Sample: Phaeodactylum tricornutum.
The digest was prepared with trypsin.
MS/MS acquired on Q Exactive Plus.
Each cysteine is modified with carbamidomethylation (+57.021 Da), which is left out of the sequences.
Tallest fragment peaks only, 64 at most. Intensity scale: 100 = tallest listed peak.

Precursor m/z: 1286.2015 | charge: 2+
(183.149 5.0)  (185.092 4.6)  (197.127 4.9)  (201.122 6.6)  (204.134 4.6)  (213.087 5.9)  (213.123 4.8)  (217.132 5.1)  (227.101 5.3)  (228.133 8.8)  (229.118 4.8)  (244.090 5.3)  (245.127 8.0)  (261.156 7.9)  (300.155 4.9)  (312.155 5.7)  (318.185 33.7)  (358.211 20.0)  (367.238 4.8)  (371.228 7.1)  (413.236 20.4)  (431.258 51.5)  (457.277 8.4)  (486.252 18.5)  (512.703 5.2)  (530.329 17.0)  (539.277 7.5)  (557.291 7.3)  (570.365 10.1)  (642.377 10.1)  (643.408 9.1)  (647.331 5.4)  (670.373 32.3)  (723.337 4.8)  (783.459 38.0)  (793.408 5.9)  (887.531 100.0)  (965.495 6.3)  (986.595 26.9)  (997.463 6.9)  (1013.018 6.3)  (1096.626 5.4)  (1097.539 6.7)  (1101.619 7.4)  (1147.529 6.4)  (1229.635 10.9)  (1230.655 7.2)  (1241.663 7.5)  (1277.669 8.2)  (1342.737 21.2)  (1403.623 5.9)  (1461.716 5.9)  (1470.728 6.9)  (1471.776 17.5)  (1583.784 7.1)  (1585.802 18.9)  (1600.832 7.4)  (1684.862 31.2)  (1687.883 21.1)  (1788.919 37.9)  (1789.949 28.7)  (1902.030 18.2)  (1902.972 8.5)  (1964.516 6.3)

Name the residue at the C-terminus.
Lysine (K).

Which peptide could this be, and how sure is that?
KELDALLTSEELQDVPFLVLGNK
Confidence: 99%

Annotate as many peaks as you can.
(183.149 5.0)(unknown)  (185.092 4.6)(unknown)  (197.127 4.9)(internal-VP)  (201.122 6.6)(internal-LD-28)  (204.134 4.6)(unknown)  (213.087 5.9)(unknown)  (213.123 4.8)(unknown)  (217.132 5.1)(internal-PF-28)  (227.101 5.3)(unknown)  (228.133 8.8)(unknown)  (229.118 4.8)(internal-LD)  (244.090 5.3)(internal-QD)  (245.127 8.0)(internal-PF)  (261.156 7.9)(y2)  (300.155 4.9)(internal-LDA)  (312.155 5.7)(internal-DVP)  (318.185 33.7)(unknown)  (358.211 20.0)(internal-PFL)  (367.238 4.8)(unknown)  (371.228 7.1)(b3)  (413.236 20.4)(internal-LDAL)  (431.258 51.5)(y4)  (457.277 8.4)(internal-VPFL)  (486.252 18.5)(b4)  (512.703 5.2)(unknown)  (530.329 17.0)(y5)  (539.277 7.5)(b5-18)  (557.291 7.3)(b5)  (570.365 10.1)(internal-PFLVL)  (642.377 10.1)(a6)  (643.408 9.1)(y6)  (647.331 5.4)(unknown)  (670.373 32.3)(b6)  (723.337 4.8)(unknown)  (783.459 38.0)(b7)  (793.408 5.9)(b14(2+))  (887.531 100.0)(y8)  (965.495 6.3)(unknown)  (986.595 26.9)(y9)  (997.463 6.9)(unknown)  (1013.018 6.3)(b18-17(2+))  (1096.626 5.4)(unknown)  (1097.539 6.7)(unknown)  (1101.619 7.4)(y10)  (1147.529 6.4)(unknown)  (1229.635 10.9)(b11)  (1230.655 7.2)(unknown)  (1241.663 7.5)(unknown)  (1277.669 8.2)(precursor-17(2+))  (1342.737 21.2)(b12)  (1403.623 5.9)(unknown)  (1461.716 5.9)(unknown)  (1470.728 6.9)(unknown)  (1471.776 17.5)(unknown)  (1583.784 7.1)(unknown)  (1585.802 18.9)(b14)  (1600.832 7.4)(y14)  (1684.862 31.2)(b15)  (1687.883 21.1)(y15)  (1788.919 37.9)(y16)  (1789.949 28.7)(unknown)  (1902.030 18.2)(y17)  (1902.972 8.5)(unknown)  (1964.516 6.3)(unknown)

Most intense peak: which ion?
The peak at m/z 887.531 comes from y8, that is, the last 8 residues (PFLVLGNK), charge 1+.